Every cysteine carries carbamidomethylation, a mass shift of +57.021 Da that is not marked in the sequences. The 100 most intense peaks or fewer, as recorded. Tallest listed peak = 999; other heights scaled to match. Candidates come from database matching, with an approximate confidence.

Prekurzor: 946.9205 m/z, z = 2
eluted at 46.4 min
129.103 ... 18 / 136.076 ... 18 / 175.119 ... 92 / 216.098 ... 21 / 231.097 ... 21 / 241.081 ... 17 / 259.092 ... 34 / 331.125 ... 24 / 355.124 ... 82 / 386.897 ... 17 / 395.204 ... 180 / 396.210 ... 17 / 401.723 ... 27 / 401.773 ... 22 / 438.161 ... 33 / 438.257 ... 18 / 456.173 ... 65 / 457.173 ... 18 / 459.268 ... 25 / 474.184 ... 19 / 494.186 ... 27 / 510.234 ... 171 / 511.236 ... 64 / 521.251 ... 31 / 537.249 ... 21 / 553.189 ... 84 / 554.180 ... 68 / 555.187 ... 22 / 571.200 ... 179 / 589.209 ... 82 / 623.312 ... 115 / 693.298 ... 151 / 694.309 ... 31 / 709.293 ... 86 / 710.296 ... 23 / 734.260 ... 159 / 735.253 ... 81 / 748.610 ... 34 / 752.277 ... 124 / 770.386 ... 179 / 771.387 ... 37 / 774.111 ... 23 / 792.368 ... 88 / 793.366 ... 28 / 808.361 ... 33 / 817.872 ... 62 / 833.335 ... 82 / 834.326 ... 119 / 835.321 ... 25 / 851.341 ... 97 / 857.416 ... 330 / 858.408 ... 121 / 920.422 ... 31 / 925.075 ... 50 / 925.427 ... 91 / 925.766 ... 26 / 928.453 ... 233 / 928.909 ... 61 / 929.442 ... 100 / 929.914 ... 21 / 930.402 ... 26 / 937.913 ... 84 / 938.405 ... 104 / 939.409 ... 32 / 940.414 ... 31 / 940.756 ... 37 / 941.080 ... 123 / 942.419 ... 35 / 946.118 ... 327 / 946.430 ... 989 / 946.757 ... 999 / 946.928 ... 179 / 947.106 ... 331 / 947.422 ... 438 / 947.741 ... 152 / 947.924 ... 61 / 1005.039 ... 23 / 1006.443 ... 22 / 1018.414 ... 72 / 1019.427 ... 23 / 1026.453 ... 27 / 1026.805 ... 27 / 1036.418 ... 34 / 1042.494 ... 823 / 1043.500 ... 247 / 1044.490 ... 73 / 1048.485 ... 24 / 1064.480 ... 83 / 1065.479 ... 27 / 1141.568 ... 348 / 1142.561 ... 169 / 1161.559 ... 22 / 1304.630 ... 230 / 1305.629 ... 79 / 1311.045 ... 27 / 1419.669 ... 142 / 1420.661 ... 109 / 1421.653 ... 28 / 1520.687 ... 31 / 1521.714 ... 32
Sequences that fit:
#1 EENTDYVNASFIDGYR (prob. 0.99)
Mods: none
Precursor mass error: +2.1 ppm
Cleavages seen: 13 of 15
Measured neutral mass: 1891.826 Da
Assignments: y1 at 175.119 | y3 at 395.204 | y4 at 510.234 | y5 at 623.312 | y6 at 770.386 | y7 at 857.416 | y8 at 928.453 | y9 at 1042.494 | y10 at 1141.568 | y11 at 1304.630 | y12 at 1419.669 | y13 at 1520.687 | y14++ at 817.872 | b2 at 259.092 | b4 at 474.184 | b5 at 589.209 | b6 at 752.277 | b7 at 851.341 | b9 at 1036.418 | b2-H2O at 241.081 | b3-H2O at 355.124 | b4-H2O at 456.173 | b5-H2O at 571.200 | b6-H2O at 734.260 | b6-NH3 at 735.253 | b7-H2O at 833.335 | b7-NH3 at 834.326 | b9-H2O at 1018.414 | a2 at 231.097 | parent-H2O++ at 937.913 | int NT at 216.098 | int NTD at 331.125 | int NTDY at 494.186 | Imm-Y at 136.076 | y3 13C at 396.210 | b4-H2O 13C at 457.173 | y4 13C at 511.236 | y6 13C at 771.387 | b9-H2O 13C at 1019.427 | y9 13C at 1043.500 | y11 13C at 1305.629 | y12 13C at 1420.661 | y12 13C2 at 1421.653

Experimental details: The sample was prepared from Homo sapiens. MS2 fragmentation method: HCD.